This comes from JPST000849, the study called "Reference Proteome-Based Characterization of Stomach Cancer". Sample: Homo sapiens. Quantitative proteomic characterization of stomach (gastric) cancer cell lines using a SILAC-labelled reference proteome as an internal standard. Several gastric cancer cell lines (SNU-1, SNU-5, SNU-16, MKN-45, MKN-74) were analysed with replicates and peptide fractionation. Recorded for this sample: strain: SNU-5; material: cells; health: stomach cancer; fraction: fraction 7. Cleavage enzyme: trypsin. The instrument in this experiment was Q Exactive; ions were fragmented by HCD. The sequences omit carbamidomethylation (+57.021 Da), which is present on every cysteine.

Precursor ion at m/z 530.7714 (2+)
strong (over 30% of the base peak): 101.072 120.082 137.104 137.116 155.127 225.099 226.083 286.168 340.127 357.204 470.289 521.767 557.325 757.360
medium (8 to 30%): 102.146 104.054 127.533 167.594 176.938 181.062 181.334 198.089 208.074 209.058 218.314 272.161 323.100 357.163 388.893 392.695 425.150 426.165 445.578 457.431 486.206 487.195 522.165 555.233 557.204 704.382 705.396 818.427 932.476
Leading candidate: QNNFSLAMK(+8.01) (almost certain, 99%)
Calculated monoisotopic mass: 1059.5263 Da
Precursor error: +1.9 ppm
Share of listed intensity explained: 68%
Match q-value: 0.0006
Source protein: DNA-dependent protein kinase catalytic subunit (PRKDC, P78527)
Position in protein: 3249-3257
Measured neutral mass: 1059.528 Da
Fragment assignments: 155.127 = y(1); 286.168 = y(2); 357.204 = y(3); 470.289 = y(4); 557.325 = y(5); 704.382 = y(6); 818.427 = y(7); 932.476 = y(8); 137.116 = y(1)-H2O; 225.099 = b(2)-H2O; 226.083 = b(2)-NH3; 340.127 = b(3)-NH3; 486.206 = b(4)-H2O; 487.195 = b(4)-NH3; 757.360 = b(7)-H2O; 101.072 = a(1); 521.767 = p-H2O++; 272.161 = SLA internal; 104.054 = immonium M; 120.082 = immonium F